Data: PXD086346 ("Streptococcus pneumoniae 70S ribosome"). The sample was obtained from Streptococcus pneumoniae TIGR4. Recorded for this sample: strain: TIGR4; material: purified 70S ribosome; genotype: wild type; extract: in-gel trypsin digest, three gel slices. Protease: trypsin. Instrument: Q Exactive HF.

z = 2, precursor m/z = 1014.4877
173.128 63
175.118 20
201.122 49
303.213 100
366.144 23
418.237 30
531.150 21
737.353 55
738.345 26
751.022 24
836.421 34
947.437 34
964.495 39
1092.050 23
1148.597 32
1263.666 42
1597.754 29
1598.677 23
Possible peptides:
#1 TVETDGYNAIQVGFDDKR, probability 99%
Precursor mass error: +0.6 ppm | Share of listed intensity explained: 62% | Bonds covered: 8 of 17 | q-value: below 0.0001 | Organism: Streptococcus pneumoniae | Precursor neutral mass: 2026.961 Da
Annotated peaks: a2 173.128, y1 175.118, b2 201.122, y2 303.213, y3 418.237, y6 737.353, y7 836.421, y10 1148.597, y14 1597.754